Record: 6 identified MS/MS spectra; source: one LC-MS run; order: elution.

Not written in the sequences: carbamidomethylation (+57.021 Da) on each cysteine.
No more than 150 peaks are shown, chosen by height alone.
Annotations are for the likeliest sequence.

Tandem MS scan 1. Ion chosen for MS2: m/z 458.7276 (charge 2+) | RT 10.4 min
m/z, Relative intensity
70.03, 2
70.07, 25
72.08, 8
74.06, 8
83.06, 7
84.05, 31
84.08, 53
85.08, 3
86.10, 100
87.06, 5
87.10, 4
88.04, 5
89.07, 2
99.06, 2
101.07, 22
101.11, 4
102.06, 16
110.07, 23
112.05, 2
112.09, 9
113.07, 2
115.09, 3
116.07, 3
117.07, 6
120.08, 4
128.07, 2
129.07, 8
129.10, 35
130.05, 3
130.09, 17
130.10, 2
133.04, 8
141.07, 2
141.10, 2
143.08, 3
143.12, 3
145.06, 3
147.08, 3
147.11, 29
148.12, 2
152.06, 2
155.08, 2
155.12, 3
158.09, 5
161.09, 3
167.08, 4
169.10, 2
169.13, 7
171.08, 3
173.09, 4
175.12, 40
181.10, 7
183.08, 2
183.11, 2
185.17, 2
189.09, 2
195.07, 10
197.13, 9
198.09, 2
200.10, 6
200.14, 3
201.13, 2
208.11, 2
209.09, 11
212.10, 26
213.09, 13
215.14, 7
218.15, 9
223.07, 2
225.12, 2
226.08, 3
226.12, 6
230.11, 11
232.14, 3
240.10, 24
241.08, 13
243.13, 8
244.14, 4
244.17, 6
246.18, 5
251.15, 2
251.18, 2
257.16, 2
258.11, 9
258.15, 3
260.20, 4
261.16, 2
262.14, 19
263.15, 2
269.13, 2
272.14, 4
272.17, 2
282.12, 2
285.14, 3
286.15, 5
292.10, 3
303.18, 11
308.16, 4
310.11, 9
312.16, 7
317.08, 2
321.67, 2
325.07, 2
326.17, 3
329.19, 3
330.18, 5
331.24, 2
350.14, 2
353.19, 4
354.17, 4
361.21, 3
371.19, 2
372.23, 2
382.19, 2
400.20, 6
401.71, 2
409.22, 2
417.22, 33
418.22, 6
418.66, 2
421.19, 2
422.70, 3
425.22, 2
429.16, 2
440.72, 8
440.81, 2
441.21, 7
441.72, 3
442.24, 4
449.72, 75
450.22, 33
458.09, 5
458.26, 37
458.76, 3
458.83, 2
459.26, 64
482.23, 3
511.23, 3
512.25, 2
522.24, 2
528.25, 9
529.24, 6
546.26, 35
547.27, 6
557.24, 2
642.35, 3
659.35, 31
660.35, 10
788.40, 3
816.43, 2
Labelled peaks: 84.05 immonium E-18, 86.10 immonium L/I, 87.06 immonium N, 87.10 immonium L/I isotope, 101.07 a1, 102.06 immonium E, 112.09 immonium R-17, 158.09 y1-17, 175.12 y1, 215.14 int(EL-28), 225.12 int(EL-18), 230.11 a2, 240.10 b2-18, 241.08 b2-17, 243.13 int(EL), 258.11 b2, 286.15 y2-17, 303.18 y2, 321.67 y5-17(2+), 330.18 y5(2+), 353.19 b3-18, 354.17 b3-17, 371.19 b3, 400.20 y3-17, 417.22 y3, 418.22 y3 isotope, 449.72 precursor-18(2+), 450.22 precursor-18(2+) isotope, 528.25 y4-18, 529.24 y4-17, 546.26 y4, 547.27 y4 isotope, 659.35 y5, 660.35 y5 isotope
Possible identities:
1. QELENQR (very strong)

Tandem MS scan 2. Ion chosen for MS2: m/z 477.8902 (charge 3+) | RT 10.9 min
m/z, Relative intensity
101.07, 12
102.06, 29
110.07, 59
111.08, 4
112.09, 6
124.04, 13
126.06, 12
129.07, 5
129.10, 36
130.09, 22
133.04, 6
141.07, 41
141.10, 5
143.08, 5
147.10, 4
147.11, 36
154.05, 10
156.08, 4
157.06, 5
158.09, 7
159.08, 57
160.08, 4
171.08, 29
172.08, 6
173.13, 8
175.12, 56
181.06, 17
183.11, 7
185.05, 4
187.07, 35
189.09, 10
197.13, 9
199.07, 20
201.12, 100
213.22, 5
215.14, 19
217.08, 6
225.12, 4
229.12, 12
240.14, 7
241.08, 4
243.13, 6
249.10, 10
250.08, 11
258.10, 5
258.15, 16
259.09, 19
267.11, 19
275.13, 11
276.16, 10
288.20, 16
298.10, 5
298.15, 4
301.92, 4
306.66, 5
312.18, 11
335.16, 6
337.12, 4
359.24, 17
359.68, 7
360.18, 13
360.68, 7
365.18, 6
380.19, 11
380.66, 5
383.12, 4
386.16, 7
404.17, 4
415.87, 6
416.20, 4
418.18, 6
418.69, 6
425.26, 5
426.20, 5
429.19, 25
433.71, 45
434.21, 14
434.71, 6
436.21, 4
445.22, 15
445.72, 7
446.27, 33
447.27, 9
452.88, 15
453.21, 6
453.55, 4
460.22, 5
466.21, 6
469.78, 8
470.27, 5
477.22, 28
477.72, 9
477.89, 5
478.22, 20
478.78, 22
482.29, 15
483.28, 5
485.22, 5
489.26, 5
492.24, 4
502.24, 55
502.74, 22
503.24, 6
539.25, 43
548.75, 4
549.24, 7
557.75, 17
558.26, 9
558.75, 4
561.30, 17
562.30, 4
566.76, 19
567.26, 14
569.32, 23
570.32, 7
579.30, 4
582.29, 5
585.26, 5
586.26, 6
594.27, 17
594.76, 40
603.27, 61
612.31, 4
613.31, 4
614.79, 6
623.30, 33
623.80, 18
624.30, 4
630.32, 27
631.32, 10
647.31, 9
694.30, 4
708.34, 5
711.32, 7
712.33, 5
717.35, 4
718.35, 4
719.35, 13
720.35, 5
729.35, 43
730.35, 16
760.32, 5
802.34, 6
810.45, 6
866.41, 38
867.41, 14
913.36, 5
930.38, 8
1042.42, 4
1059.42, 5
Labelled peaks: 102.06 immonium E, 110.07 immonium H, 111.08 immonium H isotope, 112.09 immonium R-17, 133.04 immonium C(cam), 158.09 y1-17, 159.08 a2, 160.08 a2 isotope, 175.12 y1, 187.07 b2, 240.14 int(SGL-18), 258.15 int(SGL), 276.16 y5-18(2+), 312.18 y2, 365.18 y6(2+), 380.19 int(IEH), 386.16 int(EHH-18), 404.17 int(EHH), 415.87 y10(3+), 416.20 y10(3+) isotope, 425.26 y3, 433.71 y7(2+), 434.21 y7(2+) isotope, 434.71 y7(2+) 2nd isotope, 477.89 precursor(3+), 482.29 y4, 502.24 y8(2+), 502.74 y8(2+) isotope, 503.24 y8(2+) 2nd isotope, 557.75 y9-18(2+), 558.26 y9-18(2+) isotope, 558.75 y9-18(2+) 2nd isotope, 566.76 y9(2+), 567.26 y9(2+) isotope, 569.32 y5, 570.32 y5 isotope, 614.79 y10-17(2+), 623.30 y10(2+), 623.80 y10(2+) isotope, 624.30 y10(2+) 2nd isotope, 729.35 y6, 730.35 y6 isotope, 866.41 y7, 867.41 y7 isotope
Possible identities:
1. GEIEHHCSGLHR (very strong)

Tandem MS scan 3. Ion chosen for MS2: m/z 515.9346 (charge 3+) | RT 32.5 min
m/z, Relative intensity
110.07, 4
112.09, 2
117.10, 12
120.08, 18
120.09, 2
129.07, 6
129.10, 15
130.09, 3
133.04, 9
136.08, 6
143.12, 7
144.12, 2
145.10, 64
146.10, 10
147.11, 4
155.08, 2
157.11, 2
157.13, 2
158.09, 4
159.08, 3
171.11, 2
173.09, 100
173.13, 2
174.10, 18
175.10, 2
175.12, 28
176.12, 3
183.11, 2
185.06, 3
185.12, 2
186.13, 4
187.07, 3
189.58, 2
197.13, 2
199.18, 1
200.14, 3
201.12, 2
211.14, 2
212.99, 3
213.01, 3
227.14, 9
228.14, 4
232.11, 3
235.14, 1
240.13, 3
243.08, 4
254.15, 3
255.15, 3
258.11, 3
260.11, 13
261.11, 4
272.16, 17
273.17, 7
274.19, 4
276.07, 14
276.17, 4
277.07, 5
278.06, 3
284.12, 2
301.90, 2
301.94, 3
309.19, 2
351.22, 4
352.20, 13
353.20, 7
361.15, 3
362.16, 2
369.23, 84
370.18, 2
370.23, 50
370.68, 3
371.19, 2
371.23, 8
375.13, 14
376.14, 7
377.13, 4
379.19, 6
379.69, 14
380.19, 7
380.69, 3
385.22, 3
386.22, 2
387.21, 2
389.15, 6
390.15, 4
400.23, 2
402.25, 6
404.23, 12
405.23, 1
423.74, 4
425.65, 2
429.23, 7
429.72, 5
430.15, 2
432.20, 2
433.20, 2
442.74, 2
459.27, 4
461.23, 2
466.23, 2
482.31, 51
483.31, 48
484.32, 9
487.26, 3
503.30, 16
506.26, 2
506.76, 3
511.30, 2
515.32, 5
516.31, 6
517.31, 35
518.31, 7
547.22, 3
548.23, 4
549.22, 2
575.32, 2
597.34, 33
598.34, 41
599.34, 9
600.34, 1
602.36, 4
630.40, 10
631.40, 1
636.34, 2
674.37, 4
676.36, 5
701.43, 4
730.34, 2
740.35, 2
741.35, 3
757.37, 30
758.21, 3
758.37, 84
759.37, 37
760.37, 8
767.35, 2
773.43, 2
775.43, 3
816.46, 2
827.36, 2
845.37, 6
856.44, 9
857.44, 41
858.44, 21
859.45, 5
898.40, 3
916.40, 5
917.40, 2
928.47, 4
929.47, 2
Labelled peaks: 112.09 immonium R-17, 157.11 y1-18, 158.09 y1-17, 175.12 y1, 176.12 y1 isotope, 183.11 b2-17, 200.14 b2, 276.17 y2, 351.22 y6(2+), 386.22 y3-18, 387.21 y3-17, 404.23 y3, 405.23 y3 isotope, 487.26 b5, 630.40 y5, 631.40 y5 isotope, 701.43 y6, 730.34 b8, 816.46 y7, 827.36 b9-18, 845.37 b9, 898.40 b10-18, 916.40 b10, 917.40 b10 isotope, 928.47 y8-17, 929.47 y8-17 isotope
Possible identities:
1. AKTDAGGEDAILQTR (strong)
Looks chimeric with: TAVCDIPPR [z=2] - 173.09 b2, 272.16 b3, 369.23 y3, 432.20 b4, 482.31 y4, 547.22 b5, 597.34 y5, 757.37 y6, 856.44 y7

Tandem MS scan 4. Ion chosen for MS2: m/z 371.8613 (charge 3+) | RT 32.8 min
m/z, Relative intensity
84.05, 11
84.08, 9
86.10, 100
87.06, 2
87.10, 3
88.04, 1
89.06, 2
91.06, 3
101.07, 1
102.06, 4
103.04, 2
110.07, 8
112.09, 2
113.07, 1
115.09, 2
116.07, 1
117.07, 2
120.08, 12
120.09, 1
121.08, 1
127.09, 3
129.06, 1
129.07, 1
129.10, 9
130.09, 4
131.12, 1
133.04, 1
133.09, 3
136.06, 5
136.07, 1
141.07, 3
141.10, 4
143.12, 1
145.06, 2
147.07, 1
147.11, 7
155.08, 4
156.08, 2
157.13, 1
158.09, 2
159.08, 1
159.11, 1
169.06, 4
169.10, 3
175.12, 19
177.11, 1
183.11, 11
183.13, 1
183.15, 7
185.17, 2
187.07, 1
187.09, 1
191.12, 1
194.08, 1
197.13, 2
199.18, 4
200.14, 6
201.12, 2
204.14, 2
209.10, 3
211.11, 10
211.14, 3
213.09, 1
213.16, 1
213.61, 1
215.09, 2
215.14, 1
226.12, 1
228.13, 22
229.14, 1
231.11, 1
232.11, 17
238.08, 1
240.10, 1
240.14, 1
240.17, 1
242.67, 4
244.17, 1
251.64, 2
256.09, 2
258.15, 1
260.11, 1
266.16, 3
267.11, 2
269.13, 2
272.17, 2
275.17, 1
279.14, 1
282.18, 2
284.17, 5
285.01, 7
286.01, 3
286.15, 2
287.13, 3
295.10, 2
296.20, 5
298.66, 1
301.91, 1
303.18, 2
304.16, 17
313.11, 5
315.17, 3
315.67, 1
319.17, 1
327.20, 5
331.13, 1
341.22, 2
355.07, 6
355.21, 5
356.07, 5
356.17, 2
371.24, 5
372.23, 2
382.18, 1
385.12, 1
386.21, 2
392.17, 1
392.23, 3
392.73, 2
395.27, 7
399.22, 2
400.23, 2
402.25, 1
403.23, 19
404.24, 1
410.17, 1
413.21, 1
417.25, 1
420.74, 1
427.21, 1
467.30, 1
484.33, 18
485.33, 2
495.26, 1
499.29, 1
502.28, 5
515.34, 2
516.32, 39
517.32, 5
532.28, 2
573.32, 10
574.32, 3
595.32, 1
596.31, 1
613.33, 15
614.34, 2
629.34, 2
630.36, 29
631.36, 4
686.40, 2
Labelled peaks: 84.05 immonium E-18, 84.08 immonium K-17, 86.10 immonium L/I, 87.10 immonium L/I isotope, 102.06 a1, 110.07 immonium H, 120.08 immonium F, 121.08 immonium F isotope, 129.10 y1-18, 130.09 y1-17, 147.11 y1, 159.08 a2, 169.06 b2-18, 187.07 b2, 251.64 y4(2+), 256.09 b3-18, 266.16 y2-18, 282.18 int(PIA), 284.17 y2, 313.11 b4-18, 331.13 b4, 355.21 y3, 356.17 int(FAH), 392.23 y7(2+), 392.73 y7(2+) isotope, 410.17 b5-18, 420.74 y8(2+), 427.21 int(AFAH), 502.28 y4, 573.32 y5, 574.32 y5 isotope, 686.40 y6
Possible identities:
1. EGSGPIAFAHK (very strong)

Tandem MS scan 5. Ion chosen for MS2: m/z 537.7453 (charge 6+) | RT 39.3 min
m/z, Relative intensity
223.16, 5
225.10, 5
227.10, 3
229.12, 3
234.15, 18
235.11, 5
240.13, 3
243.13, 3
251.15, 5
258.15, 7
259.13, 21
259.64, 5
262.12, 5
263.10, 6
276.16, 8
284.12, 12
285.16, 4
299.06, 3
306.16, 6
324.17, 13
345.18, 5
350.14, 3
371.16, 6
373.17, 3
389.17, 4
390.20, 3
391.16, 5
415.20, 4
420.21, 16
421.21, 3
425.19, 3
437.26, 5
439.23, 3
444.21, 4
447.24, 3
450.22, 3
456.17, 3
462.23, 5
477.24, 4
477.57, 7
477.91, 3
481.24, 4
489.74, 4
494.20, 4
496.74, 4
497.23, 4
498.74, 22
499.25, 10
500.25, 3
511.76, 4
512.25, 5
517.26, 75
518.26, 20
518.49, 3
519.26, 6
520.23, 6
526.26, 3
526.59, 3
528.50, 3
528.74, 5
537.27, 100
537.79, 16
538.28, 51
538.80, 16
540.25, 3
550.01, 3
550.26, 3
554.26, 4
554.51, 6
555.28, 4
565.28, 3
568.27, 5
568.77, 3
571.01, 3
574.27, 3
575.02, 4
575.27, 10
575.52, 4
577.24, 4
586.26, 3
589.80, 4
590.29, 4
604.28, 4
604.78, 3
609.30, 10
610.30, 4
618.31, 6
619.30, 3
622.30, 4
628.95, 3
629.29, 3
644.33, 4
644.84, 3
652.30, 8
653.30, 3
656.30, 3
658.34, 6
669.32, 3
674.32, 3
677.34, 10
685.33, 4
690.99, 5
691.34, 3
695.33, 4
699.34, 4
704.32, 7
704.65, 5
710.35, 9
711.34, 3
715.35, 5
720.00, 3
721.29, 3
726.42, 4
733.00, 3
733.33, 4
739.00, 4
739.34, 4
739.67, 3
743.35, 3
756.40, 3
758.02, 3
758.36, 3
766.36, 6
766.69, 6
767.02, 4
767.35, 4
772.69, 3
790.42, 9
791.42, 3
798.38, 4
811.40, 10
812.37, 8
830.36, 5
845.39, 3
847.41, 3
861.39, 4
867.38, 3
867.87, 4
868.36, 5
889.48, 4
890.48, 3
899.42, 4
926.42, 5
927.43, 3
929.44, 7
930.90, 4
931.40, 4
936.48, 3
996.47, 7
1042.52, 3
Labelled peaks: 234.15 y2, 259.13 y5(2+), 259.64 y5(2+) isotope, 284.12 int(PGE), 306.16 b3-18, 324.17 b3, 345.18 y3-18, 371.16 int(PGES), 420.21 y4, 421.21 y4 isotope, 437.26 b4, 439.23 b12(3+), 447.24 b8(2+), 477.24 b13(3+), 477.57 b13(3+) isotope, 477.91 b13(3+) 2nd isotope, 499.25 y5-18, 511.76 b9(2+), 512.25 b9(2+) isotope, 517.26 y5, 518.26 y5 isotope, 526.26 b14(3+), 526.59 b14(3+) isotope, 574.27 b16(3+), 589.80 b11(2+), 618.31 y6, 658.34 b12(2+), 715.35 b13(2+), 756.40 b7
Possible identities:
1. VSHITFAHEVGHNFGSPHDSGTECTPGESK (strong)
Looks chimeric with: GTRPEDSSVLIPTDNSTPHK [z=4] - 656.30 b6, 798.38 y7, 899.42 y8, 929.44 b9, 996.47 y9, 1042.52 b10

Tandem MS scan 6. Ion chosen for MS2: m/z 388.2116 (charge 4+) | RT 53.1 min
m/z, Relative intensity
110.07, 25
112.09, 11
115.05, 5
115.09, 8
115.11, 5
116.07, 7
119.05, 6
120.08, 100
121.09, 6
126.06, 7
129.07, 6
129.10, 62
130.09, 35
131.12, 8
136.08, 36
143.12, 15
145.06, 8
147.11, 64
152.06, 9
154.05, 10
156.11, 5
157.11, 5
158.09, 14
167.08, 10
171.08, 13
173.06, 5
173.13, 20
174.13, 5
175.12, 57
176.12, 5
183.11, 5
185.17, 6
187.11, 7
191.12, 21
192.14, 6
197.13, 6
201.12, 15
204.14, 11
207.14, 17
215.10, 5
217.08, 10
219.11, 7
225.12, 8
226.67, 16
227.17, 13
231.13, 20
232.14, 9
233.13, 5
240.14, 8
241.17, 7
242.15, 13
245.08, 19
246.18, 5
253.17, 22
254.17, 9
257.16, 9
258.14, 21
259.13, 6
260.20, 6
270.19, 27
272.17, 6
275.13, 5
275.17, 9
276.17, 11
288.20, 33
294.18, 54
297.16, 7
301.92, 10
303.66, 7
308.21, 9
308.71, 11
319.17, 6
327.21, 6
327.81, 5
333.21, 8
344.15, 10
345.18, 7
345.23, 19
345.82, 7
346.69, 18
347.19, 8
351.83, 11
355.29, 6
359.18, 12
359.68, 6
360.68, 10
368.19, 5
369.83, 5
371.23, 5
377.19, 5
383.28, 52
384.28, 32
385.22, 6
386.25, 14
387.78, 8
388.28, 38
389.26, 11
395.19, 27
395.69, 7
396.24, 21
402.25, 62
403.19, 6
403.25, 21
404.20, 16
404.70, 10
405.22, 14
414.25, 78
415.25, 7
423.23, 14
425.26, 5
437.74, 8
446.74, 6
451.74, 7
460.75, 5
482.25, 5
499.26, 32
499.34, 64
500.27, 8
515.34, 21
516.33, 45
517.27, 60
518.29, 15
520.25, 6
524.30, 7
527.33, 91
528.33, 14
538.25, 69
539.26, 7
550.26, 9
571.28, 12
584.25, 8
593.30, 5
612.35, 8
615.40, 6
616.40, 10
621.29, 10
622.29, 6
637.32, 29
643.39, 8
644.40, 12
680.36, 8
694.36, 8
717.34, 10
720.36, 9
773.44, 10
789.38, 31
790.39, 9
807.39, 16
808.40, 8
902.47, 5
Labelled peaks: 110.07 immonium H, 112.09 immonium R-17, 120.08 immonium F, 121.09 immonium F isotope, 157.11 y1-18, 158.09 y1-17, 175.12 y1, 176.12 y1 isotope, 191.12 a2, 219.11 b2, 240.14 int(AVS-18), 258.14 int(AVS), 288.20 y2, 345.23 y3, 360.68 b7(2+), 385.22 y4-17, 395.19 b8-18(2+), 395.69 b8-18(2+) isotope, 402.25 y4, 403.25 y4 isotope, 404.20 b8(2+), 404.70 b8(2+) isotope, 451.74 b9-18(2+), 460.75 b9(2+), 499.26 y5-18, 517.27 y5, 550.26 b5, 593.30 a6, 612.35 y6-18, 621.29 b6, 622.29 b6 isotope, 720.36 b7, 789.38 b8-18, 807.39 b8, 902.47 b9-18
Possible identities:
1. AFGHHAVSLLDGGLR (very strong)
Looks chimeric with: RLGSLVDEFK [z=3] - 147.11 y1, 270.19 b2, 294.18 y2, 327.21 b3, 414.25 b4, 423.23 y3, 527.33 b5, 538.25 y4, 637.32 y5

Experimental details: The biological material was derived from Homo sapiens. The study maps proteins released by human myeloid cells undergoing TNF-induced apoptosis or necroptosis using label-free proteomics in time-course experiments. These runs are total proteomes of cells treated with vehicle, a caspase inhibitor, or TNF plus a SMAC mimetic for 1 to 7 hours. The sample: time: 1 h; method: label-free. Proteins were subjected to digestion with trypsin. The peptide ions were fragmented by HCD.